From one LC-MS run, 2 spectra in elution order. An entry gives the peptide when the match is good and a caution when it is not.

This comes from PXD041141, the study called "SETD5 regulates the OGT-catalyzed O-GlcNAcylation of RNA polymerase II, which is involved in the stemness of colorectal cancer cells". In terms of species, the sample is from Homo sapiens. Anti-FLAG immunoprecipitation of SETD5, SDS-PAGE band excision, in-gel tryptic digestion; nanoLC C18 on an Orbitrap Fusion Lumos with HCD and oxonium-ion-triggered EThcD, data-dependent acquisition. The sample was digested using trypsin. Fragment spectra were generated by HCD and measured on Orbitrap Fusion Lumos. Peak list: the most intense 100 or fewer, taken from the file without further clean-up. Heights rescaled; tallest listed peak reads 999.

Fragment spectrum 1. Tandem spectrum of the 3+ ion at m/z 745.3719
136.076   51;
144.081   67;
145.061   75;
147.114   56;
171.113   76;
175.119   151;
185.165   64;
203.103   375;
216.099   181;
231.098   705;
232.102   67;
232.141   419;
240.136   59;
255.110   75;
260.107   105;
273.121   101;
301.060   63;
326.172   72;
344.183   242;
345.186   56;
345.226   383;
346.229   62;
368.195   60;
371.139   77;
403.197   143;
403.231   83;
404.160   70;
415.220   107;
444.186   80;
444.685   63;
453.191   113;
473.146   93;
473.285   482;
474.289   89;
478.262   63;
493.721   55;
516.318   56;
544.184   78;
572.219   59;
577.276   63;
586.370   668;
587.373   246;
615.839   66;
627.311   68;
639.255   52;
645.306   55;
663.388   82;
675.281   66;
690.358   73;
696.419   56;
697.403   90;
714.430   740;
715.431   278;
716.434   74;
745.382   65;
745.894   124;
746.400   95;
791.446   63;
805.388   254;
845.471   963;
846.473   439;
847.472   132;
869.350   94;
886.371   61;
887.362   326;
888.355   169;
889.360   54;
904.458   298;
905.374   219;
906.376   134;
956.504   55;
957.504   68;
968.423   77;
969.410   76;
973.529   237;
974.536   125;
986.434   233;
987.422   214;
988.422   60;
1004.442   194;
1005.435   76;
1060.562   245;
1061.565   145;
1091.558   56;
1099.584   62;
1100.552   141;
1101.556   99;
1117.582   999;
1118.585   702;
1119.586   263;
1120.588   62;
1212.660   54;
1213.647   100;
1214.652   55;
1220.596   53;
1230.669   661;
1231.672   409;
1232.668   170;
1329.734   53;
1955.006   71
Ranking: {"TELAC(cam)N(deam)NTVIGSQMQLQLGR": "65%", "TELAC(cam)NN(deam)TVIGSQMQLQLGR": "30%"}
Too few site-determining ions to place the modification firmly.
Assignments (top candidate): 1117.582 [y10] | 845.471 [y7] | 714.430 [y6] | 231.098 [b2] | 1118.585 [y10 iso1] | 586.370 [y5] | 1230.669 [y11] | 473.285 [y4] | 846.473 [y7 iso1] | 232.141 [y2] | 1231.672 [y11 iso1] | 345.226 [y3] | 203.103 [a2] | 887.362 [b8-H2O] | 715.431 [y6 iso1] | 1119.586 [y10 iso2] | 587.373 [y5 iso1] | 1060.562 [y9] | 344.183 [b3] | 973.529 [y8] | 986.434 [b9-H2O] | 905.374 [b8] | 987.422 [b9-NH3] | 1004.442 [b9] | 216.099 [internal-NT] | 1232.668 [y11 iso2] | 175.119 [y1] | 1061.565 [y9 iso1] | 1100.552 [y10-NH3] | 906.376 [b8 iso1] | 847.472 [y7 iso2] | 974.536 [y8 iso1] | 415.220 [b4] | 260.107 [internal-QM] | 273.121 [internal-GSQ] | 1213.647 [y11-NH3] | 1101.556 [y10-NH3 iso1] | 697.403 [y6-NH3] | 474.289 [y4 iso1] | 171.113 [internal-IG] | 255.110 [internal-GSQ-H2O] | 145.061 [internal-GS] | 716.434 [y6 iso2] | 326.172 [b3-H2O] | 404.160 [internal-GSQM] | 232.102 [b2 iso1] | 615.839 [y11(2+)] | 346.229 [y3 iso1] | 1120.588 [y10 iso3] | 988.422 [b9-NH3 iso1] | 345.186 [b3 iso1] | 956.504 [y8-NH3] | 1214.652 [y11-NH3 iso1] | 1212.660 [y11-H2O] | 1329.734 [y12]

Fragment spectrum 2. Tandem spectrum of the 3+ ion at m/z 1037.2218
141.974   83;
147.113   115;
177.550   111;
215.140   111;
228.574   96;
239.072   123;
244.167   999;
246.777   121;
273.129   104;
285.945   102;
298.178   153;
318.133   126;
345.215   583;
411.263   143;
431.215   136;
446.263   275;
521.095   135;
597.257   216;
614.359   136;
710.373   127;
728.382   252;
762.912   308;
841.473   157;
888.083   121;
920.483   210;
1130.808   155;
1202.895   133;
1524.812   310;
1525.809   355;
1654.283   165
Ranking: {"ITTDPTVLATTLNMLPGLIHSPLIC(triox)TTPK": "40%"}
Assignments: 244.167 [y2] | 345.215 [y3] | 1525.809 [y14 iso1] | 1524.812 [y14] | 762.912 [y14(2+)] | 446.263 [y4] | 728.382 [b7] | 597.257 [y5] | 920.483 [y8] | 841.473 [b8] | 298.178 [b3-H2O] | 411.263 [internal-PTVL] | 431.215 [b4] | 710.373 [b7-H2O] | 318.133 [internal-TTD] | 147.113 [y1] | 215.140 [b2]